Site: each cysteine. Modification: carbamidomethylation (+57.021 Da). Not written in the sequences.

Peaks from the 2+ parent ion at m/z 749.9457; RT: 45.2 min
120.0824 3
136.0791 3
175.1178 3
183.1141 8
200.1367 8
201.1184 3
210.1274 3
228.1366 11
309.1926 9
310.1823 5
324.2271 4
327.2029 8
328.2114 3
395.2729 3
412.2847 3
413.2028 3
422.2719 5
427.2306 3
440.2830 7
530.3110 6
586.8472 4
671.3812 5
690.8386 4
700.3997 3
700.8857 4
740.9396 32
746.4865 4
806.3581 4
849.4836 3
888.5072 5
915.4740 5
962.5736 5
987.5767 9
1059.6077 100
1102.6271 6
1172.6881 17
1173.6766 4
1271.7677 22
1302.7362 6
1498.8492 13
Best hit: QVVLPLIFEALEK
How sure: 0.90
Modifications: none | Chemical formula: C72H119N15O19 | Error: -2.5 ppm | Explained intensity: 74% | Cleavages seen: 5 of 12 | Order not fixed by the main ion series: Q1-V2, I7-K13
Fragment matches: 849.48 y7, 962.57 y8, 1059.61 y9, 530.31 y9 2+, 1172.69 y10, 586.85 y10 2+, 1271.77 y11, 228.14 b2, 327.20 b3, 440.28 b4, 210.13 b2-H2O, 309.19 b3-H2O, 310.18 b3-NH3, 422.27 b4-H2O, 746.49 b7-NH3, 200.14 a2, 740.94 precursor-H2O 2+, 324.23 internal LPL, 671.38 internal PLIFEA, 120.08 imm(F)

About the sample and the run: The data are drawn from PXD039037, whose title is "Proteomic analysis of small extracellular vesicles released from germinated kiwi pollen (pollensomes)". Derived from Actinidia chinensis. Sample conditions: material: extracellular vesicles from pollen; treatment: germinated pollen; medium: germination medium (10% sucrose, boric acid, calcium nitrate). Digestion: trypsin. Data acquired on TripleTOF 6600.